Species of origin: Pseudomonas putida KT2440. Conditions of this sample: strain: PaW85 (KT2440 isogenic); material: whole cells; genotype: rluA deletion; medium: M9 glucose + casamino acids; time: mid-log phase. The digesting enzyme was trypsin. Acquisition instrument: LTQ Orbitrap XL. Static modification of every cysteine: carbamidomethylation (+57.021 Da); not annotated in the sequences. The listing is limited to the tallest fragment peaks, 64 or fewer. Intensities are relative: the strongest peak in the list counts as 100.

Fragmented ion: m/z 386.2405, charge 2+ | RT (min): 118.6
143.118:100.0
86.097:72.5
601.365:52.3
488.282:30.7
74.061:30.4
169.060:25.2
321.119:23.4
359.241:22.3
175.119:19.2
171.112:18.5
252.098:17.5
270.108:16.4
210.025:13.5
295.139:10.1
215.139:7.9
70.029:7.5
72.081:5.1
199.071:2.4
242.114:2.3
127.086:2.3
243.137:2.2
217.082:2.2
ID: GILELAR
Probability correct: 80%
Other possibilities: GLLEIAR, probability 10%
The sequence fits with Ile and with Leu.
Observed mass: 770.466 Da
Assignments for the leading candidate: a2 143.118; immonium L/I 86.097; y5 601.365; y4 488.282; y3 359.241; y1 175.119; b2 171.112